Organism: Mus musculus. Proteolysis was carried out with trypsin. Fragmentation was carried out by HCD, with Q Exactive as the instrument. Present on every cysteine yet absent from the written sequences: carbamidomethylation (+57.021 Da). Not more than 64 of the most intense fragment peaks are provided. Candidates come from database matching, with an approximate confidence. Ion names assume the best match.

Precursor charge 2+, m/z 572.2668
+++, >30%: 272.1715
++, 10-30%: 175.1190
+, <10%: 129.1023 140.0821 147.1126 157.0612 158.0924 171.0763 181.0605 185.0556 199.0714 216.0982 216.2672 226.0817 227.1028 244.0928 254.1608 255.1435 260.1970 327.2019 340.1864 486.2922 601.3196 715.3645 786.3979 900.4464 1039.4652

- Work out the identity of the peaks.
  147.1126 y1 +K
260.1970 y2 +L
486.2922 y4 +PE
601.3196 y5 +D
715.3645 y6 +N
786.3979 y7 +A
900.4464 y8 +N
244.0928 b2 +NE
129.1023 y1-H2O
226.0817 b2-H2O
216.0982 a2

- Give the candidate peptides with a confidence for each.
  NENANDPELK
Confidence in the match: 99%

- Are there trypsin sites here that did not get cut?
  None.

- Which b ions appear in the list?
  b2.

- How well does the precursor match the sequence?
  The error is -1.2 ppm relative to the theoretical m/z of 572.2675.